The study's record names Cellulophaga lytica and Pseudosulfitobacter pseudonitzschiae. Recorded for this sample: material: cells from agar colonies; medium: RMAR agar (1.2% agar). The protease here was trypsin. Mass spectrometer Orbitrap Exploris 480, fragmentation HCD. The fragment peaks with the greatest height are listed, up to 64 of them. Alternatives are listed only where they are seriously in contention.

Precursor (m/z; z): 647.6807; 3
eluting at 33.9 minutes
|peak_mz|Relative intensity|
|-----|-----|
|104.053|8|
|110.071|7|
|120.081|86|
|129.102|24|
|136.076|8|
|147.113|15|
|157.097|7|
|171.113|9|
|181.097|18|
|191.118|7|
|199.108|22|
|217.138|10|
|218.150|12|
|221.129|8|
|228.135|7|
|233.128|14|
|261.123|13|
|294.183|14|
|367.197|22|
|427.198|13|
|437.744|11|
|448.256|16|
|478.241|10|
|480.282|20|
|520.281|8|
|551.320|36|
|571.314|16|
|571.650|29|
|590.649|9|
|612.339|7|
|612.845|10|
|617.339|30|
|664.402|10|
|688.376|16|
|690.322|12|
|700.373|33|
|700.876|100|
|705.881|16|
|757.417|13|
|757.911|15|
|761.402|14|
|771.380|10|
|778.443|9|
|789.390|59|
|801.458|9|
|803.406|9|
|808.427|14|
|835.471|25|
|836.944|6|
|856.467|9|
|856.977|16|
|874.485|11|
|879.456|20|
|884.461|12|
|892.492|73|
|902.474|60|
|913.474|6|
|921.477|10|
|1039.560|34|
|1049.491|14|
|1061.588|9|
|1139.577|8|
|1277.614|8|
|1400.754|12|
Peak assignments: 147.113 (y1); 367.197 (y3); 480.282 (y4); 551.320 (y5); 664.402 (y6); 778.443 (y7); 835.471 (y8); 892.492 (y9); 1039.560 (y10); 520.281 (y10^2+); 921.477 (y18^2+); 157.097 (b2); 478.241 (b5); 690.322 (b7); 789.390 (b8); 902.474 (b9); 1277.614 (b13); 771.380 (b8-H2O); 884.461 (b9-H2O); 129.102 (a2); 874.485 (a9); 171.113 (internal-LG); 228.135 (internal-NI); 110.071 (imm(H)); 120.081 (imm(F)); 136.076 (imm(Y))
Assignment: VGSPHPDVLFGGNIALGYK (confidence 0.99)
PTMs: none | Theoretical neutral mass: 1940.0156 Da | Error: +2.4 ppm | Explained intensity: 49%